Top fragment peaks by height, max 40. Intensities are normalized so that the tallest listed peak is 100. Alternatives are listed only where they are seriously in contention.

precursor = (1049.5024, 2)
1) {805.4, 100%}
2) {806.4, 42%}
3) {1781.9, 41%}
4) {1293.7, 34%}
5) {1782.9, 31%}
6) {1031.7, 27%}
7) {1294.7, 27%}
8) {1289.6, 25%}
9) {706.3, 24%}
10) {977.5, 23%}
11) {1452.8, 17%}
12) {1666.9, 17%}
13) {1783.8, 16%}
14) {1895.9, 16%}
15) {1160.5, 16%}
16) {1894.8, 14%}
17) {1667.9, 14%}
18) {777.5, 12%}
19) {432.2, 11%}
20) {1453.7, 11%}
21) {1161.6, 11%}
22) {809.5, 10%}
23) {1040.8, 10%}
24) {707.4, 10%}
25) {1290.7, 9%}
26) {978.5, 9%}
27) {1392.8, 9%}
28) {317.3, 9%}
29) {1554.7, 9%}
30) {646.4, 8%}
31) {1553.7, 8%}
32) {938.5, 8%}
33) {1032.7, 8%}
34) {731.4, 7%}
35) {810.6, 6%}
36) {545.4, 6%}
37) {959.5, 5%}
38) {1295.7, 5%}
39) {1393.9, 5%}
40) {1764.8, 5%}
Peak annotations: 805.4 -> b6 | 806.4 -> b6 isotope | 1781.9 -> b14 | 1293.7 -> y11 | 1782.9 -> b14 isotope | 1031.7 -> b8 | 1294.7 -> y11 isotope | 1289.6 -> b10 | 706.3 -> b5 | 977.5 -> y16++ | 1452.8 -> b11 | 1666.9 -> b13 | 1895.9 -> b15 isotope | 1160.5 -> b9 | 1894.8 -> b15 | 1667.9 -> b13 isotope | 777.5 -> a6 | 432.2 -> y4 | 1453.7 -> b11 isotope | 1161.6 -> b9 isotope | 809.5 -> y7 | 1040.8 -> parent-H2O++ | 707.4 -> b5 isotope | 1290.7 -> b10 isotope | 1392.8 -> y12 | 317.3 -> y3 | 1554.7 -> b12 isotope | 646.4 -> y6 | 1553.7 -> b12 | 938.5 -> y8 | 1032.7 -> b8 isotope | 810.6 -> y7 isotope | 545.4 -> y5 | 1393.9 -> y12 isotope | 1764.8 -> b14-NH3
Proposed peptide: [Carbamidomethyl]-SFREEVPEEEYTIDIGK - likely, 75%
Neutral mass: 2096.990 Da

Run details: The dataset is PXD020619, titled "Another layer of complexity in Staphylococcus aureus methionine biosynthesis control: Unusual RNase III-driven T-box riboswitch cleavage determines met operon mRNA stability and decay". Sample organism: Staphylococcus aureus subsp. aureus str. Newman. Peptides were produced with trypsin as the protease. MS2 fragmentation method: CID. MS2 resolution: low (0.5 m/z tolerance).